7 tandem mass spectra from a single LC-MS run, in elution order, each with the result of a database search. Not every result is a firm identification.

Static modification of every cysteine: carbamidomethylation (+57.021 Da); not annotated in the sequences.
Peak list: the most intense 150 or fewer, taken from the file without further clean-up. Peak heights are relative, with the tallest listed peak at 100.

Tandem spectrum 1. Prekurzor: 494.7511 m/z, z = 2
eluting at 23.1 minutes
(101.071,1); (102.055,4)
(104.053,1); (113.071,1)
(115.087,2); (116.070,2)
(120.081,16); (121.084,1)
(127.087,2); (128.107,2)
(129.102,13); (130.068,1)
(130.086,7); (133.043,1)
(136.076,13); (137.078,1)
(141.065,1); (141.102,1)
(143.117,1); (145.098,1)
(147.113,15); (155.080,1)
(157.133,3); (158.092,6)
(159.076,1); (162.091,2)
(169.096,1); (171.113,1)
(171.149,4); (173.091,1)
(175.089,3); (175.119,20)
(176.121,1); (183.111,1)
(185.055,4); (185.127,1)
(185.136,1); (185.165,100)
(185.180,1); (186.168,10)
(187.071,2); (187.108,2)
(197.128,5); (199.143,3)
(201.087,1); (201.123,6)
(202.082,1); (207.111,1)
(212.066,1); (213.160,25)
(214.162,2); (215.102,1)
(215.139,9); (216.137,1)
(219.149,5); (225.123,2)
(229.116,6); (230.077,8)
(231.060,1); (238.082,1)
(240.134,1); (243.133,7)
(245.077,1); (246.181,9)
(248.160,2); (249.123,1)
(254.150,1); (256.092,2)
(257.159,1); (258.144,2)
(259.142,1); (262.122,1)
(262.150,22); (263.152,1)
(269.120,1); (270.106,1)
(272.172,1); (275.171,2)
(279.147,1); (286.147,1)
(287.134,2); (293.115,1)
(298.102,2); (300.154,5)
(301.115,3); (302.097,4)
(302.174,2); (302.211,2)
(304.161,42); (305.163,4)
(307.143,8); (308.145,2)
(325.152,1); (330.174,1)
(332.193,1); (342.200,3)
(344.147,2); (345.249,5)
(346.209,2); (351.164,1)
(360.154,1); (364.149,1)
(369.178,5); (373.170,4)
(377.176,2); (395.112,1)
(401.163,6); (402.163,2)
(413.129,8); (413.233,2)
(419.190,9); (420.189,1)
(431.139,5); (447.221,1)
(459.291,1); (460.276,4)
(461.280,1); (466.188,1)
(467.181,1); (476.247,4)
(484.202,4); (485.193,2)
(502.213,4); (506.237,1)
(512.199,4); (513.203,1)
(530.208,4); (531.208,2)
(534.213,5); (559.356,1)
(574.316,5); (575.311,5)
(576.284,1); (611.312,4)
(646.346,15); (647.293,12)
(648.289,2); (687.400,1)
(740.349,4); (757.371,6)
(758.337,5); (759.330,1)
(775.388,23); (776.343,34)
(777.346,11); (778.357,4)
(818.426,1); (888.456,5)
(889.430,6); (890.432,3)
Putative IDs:
* VIEIDDER - very strong
From protein: 40S ribosomal protein S6 (PHATR_18559, B5Y4X4)
Assigned peaks:
175.119 → y1
304.161 → y2
419.190 → y3
534.213 → y4
647.293 → y5
776.343 → y6
889.430 → y7
213.160 → b2
342.200 → b3
158.092 → y1-17
286.147 → y2-18
287.134 → y2-17
758.337 → y6-18
185.165 → a2
201.123 → int ID-28
215.139 → int IE-28
225.123 → int IE-18
229.116 → int ID
231.060 → int DD
243.133 → int IE
245.077 → int DE
344.147 → int IDD
102.055 → imm. E
176.121 → y1 iso1
186.168 → a2 iso1
214.162 → b2 iso1
305.163 → y2 iso1
777.346 → y6 iso1
778.357 → y6 iso2
890.432 → y7 iso1

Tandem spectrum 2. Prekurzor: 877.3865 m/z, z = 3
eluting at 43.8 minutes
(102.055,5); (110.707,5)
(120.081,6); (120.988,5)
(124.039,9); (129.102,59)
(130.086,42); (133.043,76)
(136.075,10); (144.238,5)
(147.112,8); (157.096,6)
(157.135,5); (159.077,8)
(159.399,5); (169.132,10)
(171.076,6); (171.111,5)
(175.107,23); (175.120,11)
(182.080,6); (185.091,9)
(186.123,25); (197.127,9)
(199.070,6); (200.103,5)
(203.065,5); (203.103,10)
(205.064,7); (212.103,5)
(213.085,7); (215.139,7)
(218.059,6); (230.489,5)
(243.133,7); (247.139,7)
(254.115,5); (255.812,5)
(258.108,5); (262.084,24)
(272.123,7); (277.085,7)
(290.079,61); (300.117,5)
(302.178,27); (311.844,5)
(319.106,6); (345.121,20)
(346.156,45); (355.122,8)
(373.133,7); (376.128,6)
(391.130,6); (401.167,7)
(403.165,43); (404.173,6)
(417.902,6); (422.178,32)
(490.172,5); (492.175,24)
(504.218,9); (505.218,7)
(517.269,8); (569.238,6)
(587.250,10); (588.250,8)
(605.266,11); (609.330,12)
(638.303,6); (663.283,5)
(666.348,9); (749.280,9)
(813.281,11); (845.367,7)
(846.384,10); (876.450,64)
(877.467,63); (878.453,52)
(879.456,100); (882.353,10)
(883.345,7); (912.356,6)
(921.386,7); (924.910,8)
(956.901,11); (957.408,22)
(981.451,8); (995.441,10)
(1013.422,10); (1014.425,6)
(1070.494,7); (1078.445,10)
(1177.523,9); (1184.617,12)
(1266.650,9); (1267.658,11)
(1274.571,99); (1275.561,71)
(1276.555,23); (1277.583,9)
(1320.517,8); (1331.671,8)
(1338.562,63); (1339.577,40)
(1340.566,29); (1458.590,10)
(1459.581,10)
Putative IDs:
* TTCELIASACGKPVETVM[+15.9949]EDCSR - very strong
From protein: ATP-dependent Clp protease proteolytic subunit (PTTT1_LOCUS45528, A0A8J9TC99)
Assigned peaks:
175.120 → y1
422.178 → y3
813.281 → y6
912.356 → y7
1013.422 → y8
1338.562 → y11
921.386 → y16^2+
956.901 → y17^2+
203.103 → b2
492.175 → b4
605.266 → b5
404.173 → y3-18
1078.445 → y9-64
924.910 → y17-64^2+
185.091 → b2-18
345.121 → b3-18
587.250 → b5-18
1274.571 → b12-18
175.107 → a2
319.106 → int SAC
346.156 → int CGK
376.128 → int SACG
391.130 → int TCE
403.165 → int CEL
102.055 → imm. E
133.043 → imm. C(cam)
588.250 → b5-18 iso1
957.408 → y17^2+ iso1
1014.425 → y8 iso1

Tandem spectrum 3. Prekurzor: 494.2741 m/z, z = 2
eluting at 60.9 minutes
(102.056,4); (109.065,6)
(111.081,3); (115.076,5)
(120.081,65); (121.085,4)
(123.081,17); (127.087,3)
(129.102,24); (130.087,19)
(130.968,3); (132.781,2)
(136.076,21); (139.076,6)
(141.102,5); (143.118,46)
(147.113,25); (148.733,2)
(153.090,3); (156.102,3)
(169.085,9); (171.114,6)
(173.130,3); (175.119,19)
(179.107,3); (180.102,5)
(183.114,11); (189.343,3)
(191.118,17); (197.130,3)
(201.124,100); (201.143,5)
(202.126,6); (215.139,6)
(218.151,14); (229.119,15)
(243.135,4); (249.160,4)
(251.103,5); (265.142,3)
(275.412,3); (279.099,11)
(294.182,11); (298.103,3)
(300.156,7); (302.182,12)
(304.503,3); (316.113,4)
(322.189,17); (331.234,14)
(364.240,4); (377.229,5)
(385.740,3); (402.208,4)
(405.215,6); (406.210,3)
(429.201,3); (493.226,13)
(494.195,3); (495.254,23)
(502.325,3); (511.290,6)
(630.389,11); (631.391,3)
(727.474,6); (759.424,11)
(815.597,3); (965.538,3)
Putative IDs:
* DLEADLLAK - strong
From protein: Uncharacterized protein (PTTT1_LOCUS422, A0A8J9WY94)
Assigned peaks:
147.113 → y1
218.151 → y2
331.234 → y3
630.389 → y6
759.424 → y7
229.119 → b2
429.201 → b4
129.102 → y1-18
130.087 → y1-17
201.124 → a2
298.103 → int EAD-18
300.156 → int ADL
316.113 → int EAD
102.056 → imm. E
202.126 → a2 iso1
631.391 → y6 iso1

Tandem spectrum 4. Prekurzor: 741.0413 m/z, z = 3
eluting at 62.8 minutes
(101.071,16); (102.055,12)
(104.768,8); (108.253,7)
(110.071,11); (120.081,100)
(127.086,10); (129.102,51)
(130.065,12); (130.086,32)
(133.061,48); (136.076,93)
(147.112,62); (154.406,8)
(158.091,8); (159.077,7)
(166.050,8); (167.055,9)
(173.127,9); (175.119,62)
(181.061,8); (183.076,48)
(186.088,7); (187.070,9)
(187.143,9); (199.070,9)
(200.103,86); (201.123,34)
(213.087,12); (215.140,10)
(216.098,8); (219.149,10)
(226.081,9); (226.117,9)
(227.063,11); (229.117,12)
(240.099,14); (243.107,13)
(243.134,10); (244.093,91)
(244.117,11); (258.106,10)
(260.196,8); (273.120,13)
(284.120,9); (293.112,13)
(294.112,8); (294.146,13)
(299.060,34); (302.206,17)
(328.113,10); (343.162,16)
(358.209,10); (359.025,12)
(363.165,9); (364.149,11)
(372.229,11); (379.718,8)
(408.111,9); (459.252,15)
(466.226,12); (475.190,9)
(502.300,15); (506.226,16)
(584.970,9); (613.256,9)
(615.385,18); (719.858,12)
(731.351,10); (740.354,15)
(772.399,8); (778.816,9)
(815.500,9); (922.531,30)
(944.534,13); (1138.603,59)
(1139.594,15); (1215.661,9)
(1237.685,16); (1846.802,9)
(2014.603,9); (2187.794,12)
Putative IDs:
* AQYEAATGNTAAQESILNQIK - strong
From protein: Coatomer subunit epsilon (COPIepsilon, B7FUJ7)
Assigned peaks:
147.112 → y1
260.196 → y2
502.300 → y4
615.385 → y5
815.500 → y7
944.534 → y8
200.103 → b2
363.165 → b3
129.102 → y1-18
130.086 → y1-17
183.076 → b2-17
475.190 → b4-17
273.120 → int TGN
364.149 → int YEA
101.071 → imm. Q
102.055 → imm. E
136.076 → imm. Y

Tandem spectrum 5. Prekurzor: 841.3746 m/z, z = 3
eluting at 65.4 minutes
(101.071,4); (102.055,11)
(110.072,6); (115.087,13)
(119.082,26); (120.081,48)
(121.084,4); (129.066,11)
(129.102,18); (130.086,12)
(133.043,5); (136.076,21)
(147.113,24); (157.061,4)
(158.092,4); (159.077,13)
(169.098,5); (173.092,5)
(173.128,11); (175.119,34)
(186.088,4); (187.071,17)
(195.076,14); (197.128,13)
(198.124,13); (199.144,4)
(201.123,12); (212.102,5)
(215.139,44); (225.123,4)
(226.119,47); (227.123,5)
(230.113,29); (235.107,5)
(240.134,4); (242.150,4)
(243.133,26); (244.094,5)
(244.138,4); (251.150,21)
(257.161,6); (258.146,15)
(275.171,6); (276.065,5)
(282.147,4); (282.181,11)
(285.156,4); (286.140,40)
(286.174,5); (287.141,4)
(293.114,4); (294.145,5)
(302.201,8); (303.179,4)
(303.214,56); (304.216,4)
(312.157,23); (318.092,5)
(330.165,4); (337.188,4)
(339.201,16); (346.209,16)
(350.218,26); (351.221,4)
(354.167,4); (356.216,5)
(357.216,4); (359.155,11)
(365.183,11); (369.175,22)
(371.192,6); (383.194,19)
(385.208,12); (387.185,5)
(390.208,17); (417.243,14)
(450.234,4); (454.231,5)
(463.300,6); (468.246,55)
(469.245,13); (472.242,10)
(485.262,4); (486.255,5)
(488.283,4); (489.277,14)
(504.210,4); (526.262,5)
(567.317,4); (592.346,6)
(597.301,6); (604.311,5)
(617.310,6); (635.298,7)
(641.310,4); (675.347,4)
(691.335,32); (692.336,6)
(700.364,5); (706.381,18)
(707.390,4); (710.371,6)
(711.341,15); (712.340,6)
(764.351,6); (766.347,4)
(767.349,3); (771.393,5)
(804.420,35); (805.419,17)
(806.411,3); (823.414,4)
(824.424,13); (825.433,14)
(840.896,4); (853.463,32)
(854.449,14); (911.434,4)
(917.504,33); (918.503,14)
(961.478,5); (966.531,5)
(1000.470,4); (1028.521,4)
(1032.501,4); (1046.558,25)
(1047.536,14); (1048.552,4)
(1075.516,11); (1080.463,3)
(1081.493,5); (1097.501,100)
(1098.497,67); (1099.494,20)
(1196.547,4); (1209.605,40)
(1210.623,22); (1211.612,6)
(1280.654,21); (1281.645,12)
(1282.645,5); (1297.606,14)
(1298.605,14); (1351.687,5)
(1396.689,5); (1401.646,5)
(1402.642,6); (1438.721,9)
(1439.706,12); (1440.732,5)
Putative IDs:
* IHVIENFISDDECDAM[+15.9949]EAAAQK - very strong
From protein: Uncharacterized protein (PTTT1_LOCUS21, A0A8J9RY30)
Assigned peaks:
147.113 → y1
275.171 → y2
346.209 → y3
417.243 → y4
488.283 → y5
764.351 → y7
251.150 → b2
350.218 → b3
463.300 → b4
592.346 → b5
706.381 → b6
853.463 → b7
966.531 → b8
129.102 → y1-18
130.086 → y1-17
257.161 → y2-18
258.146 → y2-17
700.364 → y7-64
771.393 → y8-64
1080.463 → b19-17^2+
101.071 → imm. Q
102.055 → imm. E
110.072 → imm. H
120.081 → imm. F
133.043 → imm. C(cam)
121.084 → imm. F iso1
351.221 → b3 iso1
707.390 → b6 iso1
Probably co-isolated: EISAAYEILSDADKR/2 at m/z 840.92, with y1 175.119, b2 243.133, y2 303.214, b3 330.165, b5 472.242, y4 489.277, y6 691.335, y7 804.420, y8 917.504, y10 1209.605, y11 1280.654, y12 1351.687, y13 1438.721

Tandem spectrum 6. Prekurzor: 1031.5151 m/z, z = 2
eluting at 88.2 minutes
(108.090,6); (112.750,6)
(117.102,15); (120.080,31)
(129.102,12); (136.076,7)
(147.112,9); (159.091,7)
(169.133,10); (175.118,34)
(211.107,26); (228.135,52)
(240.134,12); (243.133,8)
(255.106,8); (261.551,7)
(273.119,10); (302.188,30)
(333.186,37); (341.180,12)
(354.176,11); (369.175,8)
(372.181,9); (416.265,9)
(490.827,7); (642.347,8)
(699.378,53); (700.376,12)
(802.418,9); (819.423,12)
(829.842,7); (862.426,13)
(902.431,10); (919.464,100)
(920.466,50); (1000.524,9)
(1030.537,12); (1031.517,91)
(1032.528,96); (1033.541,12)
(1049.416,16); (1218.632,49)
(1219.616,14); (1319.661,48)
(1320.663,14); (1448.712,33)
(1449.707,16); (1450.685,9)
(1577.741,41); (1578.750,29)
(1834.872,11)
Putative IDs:
* VQGSIEETWLGYGPEQLR - very strong
From protein: Uncharacterized protein (PHATRDRAFT_37572, B7G356)
Assigned peaks:
175.118 → y1
416.265 → y3
642.347 → y5
699.378 → y6
862.426 → y7
919.464 → y8
1218.632 → y10
1319.661 → y11
1448.712 → y12
1577.741 → y13
1834.872 → y16
228.135 → b2
372.181 → b4
902.431 → y8-17
211.107 → b2-17
354.176 → b4-18
1031.517 → precursor^2+
243.133 → int IE
255.106 → int QGS-18
273.119 → int QGS
136.076 → imm. Y
159.091 → imm. W
700.376 → y6 iso1
920.466 → y8 iso1
1320.663 → y11 iso1
1449.707 → y12 iso1
1578.750 → y13 iso1

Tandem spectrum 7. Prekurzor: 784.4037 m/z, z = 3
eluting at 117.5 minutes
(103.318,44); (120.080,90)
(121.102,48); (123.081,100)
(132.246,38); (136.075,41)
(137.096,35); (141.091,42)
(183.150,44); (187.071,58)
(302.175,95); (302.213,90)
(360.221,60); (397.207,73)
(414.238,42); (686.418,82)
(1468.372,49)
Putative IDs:
* GELPLADTPDEAIEDVLNVNVK - weak
Assigned peaks:
360.221 → y3
686.418 → y6
187.071 → b2
397.207 → b4

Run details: Material from Phaeodactylum tricornutum was analysed. Experimental condition: strain: Pt1 CCMP2561; material: cells; time: 7 days. The proteins underwent trypsin digestion. The fragmentation method was HCD, and the measurements were made on Q Exactive HF.